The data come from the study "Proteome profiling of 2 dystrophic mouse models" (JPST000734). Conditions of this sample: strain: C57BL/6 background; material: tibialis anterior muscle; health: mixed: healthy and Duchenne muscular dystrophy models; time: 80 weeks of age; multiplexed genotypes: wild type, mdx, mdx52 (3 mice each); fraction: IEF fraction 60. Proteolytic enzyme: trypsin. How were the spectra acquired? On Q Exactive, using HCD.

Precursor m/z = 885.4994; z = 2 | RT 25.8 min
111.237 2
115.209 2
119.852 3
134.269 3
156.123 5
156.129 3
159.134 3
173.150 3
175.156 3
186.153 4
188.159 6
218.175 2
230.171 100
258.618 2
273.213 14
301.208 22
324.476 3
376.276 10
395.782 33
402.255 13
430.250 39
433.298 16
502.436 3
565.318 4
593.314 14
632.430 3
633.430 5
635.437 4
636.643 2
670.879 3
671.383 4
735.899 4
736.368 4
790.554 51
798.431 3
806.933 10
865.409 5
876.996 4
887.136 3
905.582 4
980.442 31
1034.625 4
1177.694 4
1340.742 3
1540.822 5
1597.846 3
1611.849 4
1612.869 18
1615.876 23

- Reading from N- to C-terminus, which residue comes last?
  Lysine [K].

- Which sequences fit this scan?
  (tmt)-AEYE(me)EDK(tmt)GK(tmt)
How sure: probable

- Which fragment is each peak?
  * 376.276 = y1
* 433.298 = y2
* 790.554 = y3
* 905.582 = y4
* 1034.625 = y5
* 1177.694 = y6
* 1340.742 = y7
* 670.879 = y7++
* 301.208 = b1
* 430.250 = b2
* 593.314 = b3
* 736.368 = b4
* 865.409 = b5
* 980.442 = b6
* 273.213 = a1
* 402.255 = a2
* 565.318 = a3
* 230.171 = intact tag
* 671.383 = y7++ isotope

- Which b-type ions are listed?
  b1, b2, b3, b4, b5 and b6.

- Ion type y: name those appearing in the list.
  y1, y2, y3, y4, y5, y6 and y7.

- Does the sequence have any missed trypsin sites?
  The chain stayed uncut after K7, which makes 1.

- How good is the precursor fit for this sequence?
  Error in ppm: +1.5 (calculated m/z 885.4981).